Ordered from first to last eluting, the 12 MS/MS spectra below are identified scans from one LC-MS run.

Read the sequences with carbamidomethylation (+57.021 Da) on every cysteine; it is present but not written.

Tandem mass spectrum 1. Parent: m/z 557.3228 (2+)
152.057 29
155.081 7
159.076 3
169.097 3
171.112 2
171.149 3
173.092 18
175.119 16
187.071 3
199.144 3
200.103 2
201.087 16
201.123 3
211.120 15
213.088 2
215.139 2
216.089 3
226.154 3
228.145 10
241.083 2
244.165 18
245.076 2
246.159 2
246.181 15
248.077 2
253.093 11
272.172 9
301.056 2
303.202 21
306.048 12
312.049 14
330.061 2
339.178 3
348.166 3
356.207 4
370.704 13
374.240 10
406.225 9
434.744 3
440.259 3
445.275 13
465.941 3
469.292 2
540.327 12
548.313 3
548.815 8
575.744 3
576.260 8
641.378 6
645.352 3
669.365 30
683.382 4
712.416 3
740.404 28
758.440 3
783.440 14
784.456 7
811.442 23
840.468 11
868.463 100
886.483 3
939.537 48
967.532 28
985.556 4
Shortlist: {"ARQLAEAAGVK": 0.99}
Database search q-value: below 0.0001; Observed mass: 1112.631 Da
Annotation:
mz,ion
246.181,y2+
303.202,y3+
374.240,y4+
445.275,y5+
645.352,y7+
758.440,y8+
228.145,b2+
356.207,b3+
469.292,b4+
540.327,b5+
669.365,b6+
740.404,b7+
370.704,b7++
811.442,b8+
406.225,b8++
868.463,b9+
967.532,b10+
211.120,b2-NH3+
339.178,b3-NH3+
840.468,a9+
939.537,a10+
548.313,precursor-H2O++
548.815,precursor-NH3++
173.092,int. AE-CO
200.103,int. AAG
201.087,int. AE

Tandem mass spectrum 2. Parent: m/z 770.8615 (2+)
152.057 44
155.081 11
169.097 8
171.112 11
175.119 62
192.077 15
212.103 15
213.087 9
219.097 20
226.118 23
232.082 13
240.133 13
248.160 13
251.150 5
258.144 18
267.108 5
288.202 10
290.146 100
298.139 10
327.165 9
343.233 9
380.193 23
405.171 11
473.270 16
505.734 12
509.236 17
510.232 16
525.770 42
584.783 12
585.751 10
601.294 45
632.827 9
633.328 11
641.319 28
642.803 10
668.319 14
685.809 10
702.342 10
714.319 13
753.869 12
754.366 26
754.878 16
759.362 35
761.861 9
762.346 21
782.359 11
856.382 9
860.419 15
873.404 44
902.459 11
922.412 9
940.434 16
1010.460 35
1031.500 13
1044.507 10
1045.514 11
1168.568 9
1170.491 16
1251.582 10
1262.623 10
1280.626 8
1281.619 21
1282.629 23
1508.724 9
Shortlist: {"IGSLCHNGTPVDDR": 0.99}
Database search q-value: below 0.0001; Observed mass: 1539.708 Da
Annotation:
mz,ion
175.119,y1+
290.146,y2+
405.171,y3+
601.294,y5+
702.342,y6+
759.362,y7+
873.404,y8+
1010.460,y9+
505.734,y9++
1170.491,y10+
585.751,y10++
685.809,y12++
714.319,y13++
171.112,b2+
258.144,b3+
668.319,b6+
782.359,b7+
940.434,b9+
1251.582,b12+
856.382,y8-NH3+
240.133,b3-H2O+
922.412,b9-H2O+
754.366,a7+
761.861,precursor-H2O++
762.346,precursor-NH3++

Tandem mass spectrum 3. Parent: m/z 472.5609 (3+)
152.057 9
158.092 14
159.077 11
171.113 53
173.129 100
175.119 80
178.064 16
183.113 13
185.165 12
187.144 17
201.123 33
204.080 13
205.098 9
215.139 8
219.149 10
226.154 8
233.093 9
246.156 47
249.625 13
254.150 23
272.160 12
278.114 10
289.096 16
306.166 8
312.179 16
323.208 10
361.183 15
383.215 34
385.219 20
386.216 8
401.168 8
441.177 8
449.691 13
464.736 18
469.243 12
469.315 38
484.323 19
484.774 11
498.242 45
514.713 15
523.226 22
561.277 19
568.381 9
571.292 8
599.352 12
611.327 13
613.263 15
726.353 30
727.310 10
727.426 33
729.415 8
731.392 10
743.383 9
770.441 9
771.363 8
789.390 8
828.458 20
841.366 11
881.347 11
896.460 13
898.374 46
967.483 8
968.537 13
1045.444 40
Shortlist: {"AVTVFGNNDDAHR": 0.99}
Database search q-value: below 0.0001; Observed mass: 1414.661 Da
Annotation:
mz,ion
175.119,y1+
312.179,y2+
383.215,y3+
498.242,y4+
249.625,y4++
613.263,y5+
727.310,y6+
898.374,y8+
449.691,y8++
1045.444,y9+
523.226,y9++
171.113,b2+
272.160,b3+
158.092,y1-NH3+
881.347,y8-NH3+
441.177,y8-NH3++
514.713,y9-NH3++
254.150,b3-H2O+

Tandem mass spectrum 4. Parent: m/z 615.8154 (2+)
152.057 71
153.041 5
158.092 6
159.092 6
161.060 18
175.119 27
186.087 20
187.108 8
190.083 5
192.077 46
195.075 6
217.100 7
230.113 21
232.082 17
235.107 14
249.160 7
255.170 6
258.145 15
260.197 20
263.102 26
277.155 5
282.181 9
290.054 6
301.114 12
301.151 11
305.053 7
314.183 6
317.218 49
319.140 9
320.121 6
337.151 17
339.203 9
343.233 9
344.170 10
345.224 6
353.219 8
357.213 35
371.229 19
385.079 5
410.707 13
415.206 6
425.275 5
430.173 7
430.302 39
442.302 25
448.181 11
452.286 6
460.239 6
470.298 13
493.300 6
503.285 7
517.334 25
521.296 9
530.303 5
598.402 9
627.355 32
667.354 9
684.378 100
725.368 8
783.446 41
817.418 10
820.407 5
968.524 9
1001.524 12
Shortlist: {"FDGQVGPGQAVR": 0.99}
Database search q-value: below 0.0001; Observed mass: 1229.616 Da
Annotation:
mz,ion
175.119,y1+
345.224,y3+
530.303,y5+
627.355,y6+
314.183,y6++
684.378,y7+
783.446,y8+
968.524,y10+
263.102,b2+
320.121,b3+
448.181,b4+
158.092,y1-NH3+
667.354,y7-NH3+
430.173,b4-H2O+
235.107,a2+
301.114,int. DGQ

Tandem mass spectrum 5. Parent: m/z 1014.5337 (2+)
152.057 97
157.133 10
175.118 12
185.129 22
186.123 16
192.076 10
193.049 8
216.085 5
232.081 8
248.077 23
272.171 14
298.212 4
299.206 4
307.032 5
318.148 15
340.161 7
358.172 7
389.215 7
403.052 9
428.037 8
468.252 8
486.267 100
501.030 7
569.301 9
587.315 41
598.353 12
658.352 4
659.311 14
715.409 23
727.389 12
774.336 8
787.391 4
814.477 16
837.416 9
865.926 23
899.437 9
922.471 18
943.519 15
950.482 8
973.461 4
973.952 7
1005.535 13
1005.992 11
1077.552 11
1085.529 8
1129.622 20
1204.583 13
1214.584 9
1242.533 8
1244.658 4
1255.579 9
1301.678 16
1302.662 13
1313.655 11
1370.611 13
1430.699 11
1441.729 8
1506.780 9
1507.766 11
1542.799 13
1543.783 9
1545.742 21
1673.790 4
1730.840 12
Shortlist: {"ALIGKDEGDSVEVKTPGGQK": 0.99}
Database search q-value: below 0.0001; Observed mass: 2027.053 Da
Annotation:
mz,ion
389.215,y4+
486.267,y5+
587.315,y6+
715.409,y7+
814.477,y8+
943.519,y9+
1129.622,y11+
1244.658,y12+
1301.678,y13+
1430.699,y14+
1545.742,y15+
837.416,y16++
1730.840,y17+
865.926,y17++
922.471,y18++
185.129,b2+
298.212,b3+
598.353,b6+
727.389,b7+
899.437,b9+
1085.529,b11+
1214.584,b12+
1313.655,b13+
1441.729,b14+
1542.799,b15+
569.301,y6-H2O+
157.133,a2+
1005.535,precursor-H2O++
186.123,int. GK
299.206,int. IGK
340.161,int. PGGQ

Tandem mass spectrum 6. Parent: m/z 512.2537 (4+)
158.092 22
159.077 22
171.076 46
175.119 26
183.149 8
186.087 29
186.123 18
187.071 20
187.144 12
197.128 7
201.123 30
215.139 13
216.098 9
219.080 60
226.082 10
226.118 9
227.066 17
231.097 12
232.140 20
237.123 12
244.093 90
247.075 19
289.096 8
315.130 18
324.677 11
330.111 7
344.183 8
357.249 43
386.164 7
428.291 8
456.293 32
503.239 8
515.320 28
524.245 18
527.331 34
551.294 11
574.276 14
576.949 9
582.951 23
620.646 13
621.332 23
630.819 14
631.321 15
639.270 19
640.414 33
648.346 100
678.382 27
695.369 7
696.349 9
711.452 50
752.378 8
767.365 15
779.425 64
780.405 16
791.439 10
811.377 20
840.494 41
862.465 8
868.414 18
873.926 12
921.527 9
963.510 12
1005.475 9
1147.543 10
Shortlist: {"ADLGDADKIAAHTKDYEGR": 0.99}
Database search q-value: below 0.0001; Observed mass: 2044.986 Da
Annotation:
mz,ion
175.119,y1+
232.140,y2+
524.245,y4+
639.270,y5+
767.365,y6+
868.414,y7+
1005.475,y8+
503.239,y8++
1147.543,y10+
574.276,y10++
630.819,y11++
752.378,y13++
873.926,y16++
582.951,y16+++
620.646,y17+++
187.071,b2+
158.092,y1-NH3+
159.077,a2+
244.093,int. GDA
631.321,y11++ iso1
Probably mixed in: DMTYSAPLK (2+), giving b2+ 247.075, y3+ 357.249, y5+ 515.320, y6+ 678.382, y7+ 779.425

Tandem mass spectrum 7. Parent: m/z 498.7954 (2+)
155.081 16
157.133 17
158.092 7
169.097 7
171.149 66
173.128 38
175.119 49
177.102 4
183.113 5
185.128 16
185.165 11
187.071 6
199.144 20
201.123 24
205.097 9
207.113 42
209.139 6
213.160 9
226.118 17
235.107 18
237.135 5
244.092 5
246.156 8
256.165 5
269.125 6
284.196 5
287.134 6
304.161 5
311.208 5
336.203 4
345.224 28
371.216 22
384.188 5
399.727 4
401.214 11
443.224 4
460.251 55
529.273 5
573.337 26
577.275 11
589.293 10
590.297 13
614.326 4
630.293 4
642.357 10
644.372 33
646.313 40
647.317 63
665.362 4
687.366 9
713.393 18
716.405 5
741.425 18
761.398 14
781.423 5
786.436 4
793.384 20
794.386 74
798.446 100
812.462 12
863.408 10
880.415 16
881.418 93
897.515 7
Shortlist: {"VVGPALDAVR": 0.99}
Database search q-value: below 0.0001; Observed mass: 995.576 Da
Annotation:
mz,ion
175.119,y1+
345.224,y3+
460.251,y4+
573.337,y5+
644.372,y6+
741.425,y7+
371.216,y7++
798.446,y8+
399.727,y8++
897.515,y9+
199.144,b2+
256.165,b3+
158.092,y1-NH3+
443.224,y4-NH3+
781.423,y8-NH3+
171.149,a2+
226.118,int. GPA
Probably mixed in: ISFGEGVER (2+), giving b2+ 201.123, y2+ 304.161, y5+ 589.293, y6+ 646.313, y7+ 793.384, y8+ 880.415

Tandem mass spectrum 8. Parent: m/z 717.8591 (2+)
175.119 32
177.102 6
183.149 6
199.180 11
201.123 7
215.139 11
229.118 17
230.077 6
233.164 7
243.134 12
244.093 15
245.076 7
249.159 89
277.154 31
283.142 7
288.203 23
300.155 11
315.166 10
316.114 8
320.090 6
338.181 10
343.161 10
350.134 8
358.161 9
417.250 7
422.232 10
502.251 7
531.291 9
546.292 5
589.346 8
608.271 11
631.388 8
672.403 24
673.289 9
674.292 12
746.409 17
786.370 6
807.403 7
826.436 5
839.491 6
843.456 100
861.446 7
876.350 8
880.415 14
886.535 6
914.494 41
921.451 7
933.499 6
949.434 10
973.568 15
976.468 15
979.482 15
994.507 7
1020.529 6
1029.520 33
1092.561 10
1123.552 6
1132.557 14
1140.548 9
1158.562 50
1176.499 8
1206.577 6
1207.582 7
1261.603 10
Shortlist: {"YLEDAPSLEELR": 0.99}
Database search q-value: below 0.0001; Observed mass: 1433.704 Da
Annotation:
mz,ion
175.119,y1+
288.203,y2+
546.292,y4+
746.409,y6+
843.456,y7+
422.232,y7++
914.494,y8+
1029.520,y9+
1158.562,y10+
277.154,b2+
826.436,y7-NH3+
1140.548,y10-H2O+
249.159,a2+
201.123,int. SL
215.139,int. LE-CO
243.134,int. LE
245.076,int. ED
316.114,int. EDA
358.161,int. LED

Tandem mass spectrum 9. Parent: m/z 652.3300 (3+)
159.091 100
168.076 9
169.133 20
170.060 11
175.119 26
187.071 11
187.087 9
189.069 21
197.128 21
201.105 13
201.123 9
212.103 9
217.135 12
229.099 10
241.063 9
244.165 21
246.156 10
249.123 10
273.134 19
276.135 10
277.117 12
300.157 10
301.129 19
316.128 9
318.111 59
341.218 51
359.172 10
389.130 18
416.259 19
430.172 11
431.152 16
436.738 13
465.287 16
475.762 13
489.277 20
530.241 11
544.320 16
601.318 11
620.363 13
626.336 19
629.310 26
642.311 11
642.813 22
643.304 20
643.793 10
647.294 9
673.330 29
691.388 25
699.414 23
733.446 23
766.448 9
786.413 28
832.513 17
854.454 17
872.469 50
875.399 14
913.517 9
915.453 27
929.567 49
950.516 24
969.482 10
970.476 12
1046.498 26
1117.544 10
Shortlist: {"MNQELTNNPFNPLTPPK": 0.90}
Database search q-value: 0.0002; Observed mass: 1953.968 Da
Annotation:
mz,ion
244.165,y2+
341.218,y3+
766.448,y7+
913.517,y8+
Probably mixed in: QGFDYFQGIAR (2+), giving y1+ 175.119, y2+ 246.156, y4+ 416.259, y5+ 544.320, y6+ 691.388, y7+ 854.454, y8+ 969.482

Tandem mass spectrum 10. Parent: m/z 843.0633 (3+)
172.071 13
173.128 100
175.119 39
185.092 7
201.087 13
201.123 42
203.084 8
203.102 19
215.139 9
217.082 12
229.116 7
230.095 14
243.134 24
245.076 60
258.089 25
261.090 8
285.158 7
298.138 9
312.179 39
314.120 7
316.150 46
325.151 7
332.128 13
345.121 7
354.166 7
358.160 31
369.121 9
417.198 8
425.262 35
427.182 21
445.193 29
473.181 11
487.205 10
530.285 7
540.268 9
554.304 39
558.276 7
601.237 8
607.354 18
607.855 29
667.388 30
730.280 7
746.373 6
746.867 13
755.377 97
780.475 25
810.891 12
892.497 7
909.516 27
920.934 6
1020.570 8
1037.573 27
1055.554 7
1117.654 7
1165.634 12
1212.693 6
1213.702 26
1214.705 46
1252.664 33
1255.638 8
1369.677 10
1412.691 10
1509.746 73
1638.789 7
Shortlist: {"SLDELEMAEPCSQQELLEIHR": 0.99}
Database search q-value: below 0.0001; Observed mass: 2526.168 Da
Annotation:
mz,ion
175.119,y1+
312.179,y2+
425.262,y3+
554.304,y4+
667.388,y5+
780.475,y6+
909.516,y7+
1037.573,y8+
1165.634,y9+
1252.664,y10+
1412.691,y11+
1509.746,y12+
755.377,y12++
1638.789,y13+
920.934,y15++
201.123,b2+
316.150,b3+
445.193,b4+
558.276,b5+
746.373,y12-H2O++
746.867,y12-NH3++
810.891,y13-H2O++
298.138,b3-H2O+
427.182,b4-H2O+
540.268,b5-H2O+
173.128,a2+
417.198,a4+
530.285,a5+
201.087,int. AE
203.084,int. MA
215.139,int. EL-CO
217.082,int. DE-CO
229.116,int. LD
230.095,int. PC-CO
243.134,int. EL
245.076,int. DE
258.089,int. PC
261.090,int. EM
332.128,int. EMA
345.121,int. PCS
358.160,int. LDE
473.181,int. PCSQ
487.205,int. DELE
601.237,int. PCSQQ
730.280,int. PCSQQE

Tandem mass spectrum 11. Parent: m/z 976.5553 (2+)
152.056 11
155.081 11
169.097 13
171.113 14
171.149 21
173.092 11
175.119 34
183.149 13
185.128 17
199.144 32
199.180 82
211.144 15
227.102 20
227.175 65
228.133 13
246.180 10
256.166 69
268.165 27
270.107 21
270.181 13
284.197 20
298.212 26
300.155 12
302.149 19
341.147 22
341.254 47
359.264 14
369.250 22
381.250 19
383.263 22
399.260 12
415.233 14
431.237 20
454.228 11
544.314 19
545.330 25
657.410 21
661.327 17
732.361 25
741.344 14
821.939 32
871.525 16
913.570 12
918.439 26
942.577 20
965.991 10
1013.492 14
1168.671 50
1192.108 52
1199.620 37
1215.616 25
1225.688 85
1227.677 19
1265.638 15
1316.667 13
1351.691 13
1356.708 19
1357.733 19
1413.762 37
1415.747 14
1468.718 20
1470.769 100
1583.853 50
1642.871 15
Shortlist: {"VVGILGGMGPEATILLQQR": 0.99}
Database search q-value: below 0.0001; Observed mass: 1951.096 Da
Annotation:
mz,ion
175.119,y1+
431.237,y3+
544.314,y4+
657.410,y5+
871.525,y7+
942.577,y8+
1168.671,y10+
1225.688,y11+
1356.708,y12+
1413.762,y13+
1470.769,y14+
1583.853,y15+
199.144,b2+
256.166,b3+
369.250,b4+
171.149,a2+
341.254,a4+
228.133,int. LGG
270.181,int. VGI
284.197,int. GIL
383.263,int. VGIL
Probably mixed in: IIATFPENLTADQRQSDDLAALGELVK (3+), giving b2+ 227.175, y2+ 246.180, b3+ 298.212, y3+ 359.264, b4+ 399.260, y5+ 545.330, y9+ 913.570, y15+ 1642.871

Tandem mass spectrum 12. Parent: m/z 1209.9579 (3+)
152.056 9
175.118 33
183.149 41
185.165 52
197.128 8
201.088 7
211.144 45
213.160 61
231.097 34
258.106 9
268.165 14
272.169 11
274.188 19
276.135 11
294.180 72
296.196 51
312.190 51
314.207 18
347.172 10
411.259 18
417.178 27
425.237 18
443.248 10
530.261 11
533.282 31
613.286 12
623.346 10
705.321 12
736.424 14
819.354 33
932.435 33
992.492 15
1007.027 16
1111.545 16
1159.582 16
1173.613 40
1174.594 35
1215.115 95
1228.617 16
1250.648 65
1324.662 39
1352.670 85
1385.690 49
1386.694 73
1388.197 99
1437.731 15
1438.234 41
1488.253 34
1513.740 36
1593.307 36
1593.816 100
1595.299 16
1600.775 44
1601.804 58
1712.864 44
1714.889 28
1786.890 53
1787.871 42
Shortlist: {"IVTEPITVAGFAPFGDLLSVSGAPDKIINQGQCGR": 0.90}
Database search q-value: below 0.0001; Observed mass: 3626.852 Da
Annotation:
mz,ion
175.118,y1+
819.354,y7+
932.435,y8+
1173.613,y10+
1385.690,y12+
1513.740,y14+
1600.775,y15+
1786.890,y17+
1007.027,y19++
1215.115,y23++
1352.670,y26++
1388.197,y27++
1437.731,y28++
1488.253,y29++
1593.307,y31++
213.160,b2+
314.207,b3+
443.248,b4+
296.196,b3-H2O+
425.237,b4-H2O+
736.424,b7-H2O+
185.165,a2+
183.149,int. PI-CO
211.144,int. PI
231.097,int. TE
276.135,int. AGF
294.180,int. PIT-H2O
312.190,int. PIT
347.172,int. AGFA
411.259,int. PITV
417.178,int. PFGD
530.261,int. PFGDL
1386.694,y12+ iso1
1438.234,y28++ iso1
1593.816,y31++ iso1

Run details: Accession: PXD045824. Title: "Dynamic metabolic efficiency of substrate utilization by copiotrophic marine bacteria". The study covers Alteromonas macleodii and Ruegeria pomeroyi DSS-3. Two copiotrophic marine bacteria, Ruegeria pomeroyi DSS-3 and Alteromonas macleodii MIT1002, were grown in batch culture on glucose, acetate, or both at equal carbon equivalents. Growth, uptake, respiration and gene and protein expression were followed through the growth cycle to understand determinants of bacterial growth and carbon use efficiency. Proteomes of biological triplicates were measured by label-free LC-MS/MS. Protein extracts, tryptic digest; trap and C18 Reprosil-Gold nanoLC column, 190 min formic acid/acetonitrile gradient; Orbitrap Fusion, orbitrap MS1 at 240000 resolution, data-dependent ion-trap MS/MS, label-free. Cleaved with trypsin. Data acquired on Orbitrap Fusion.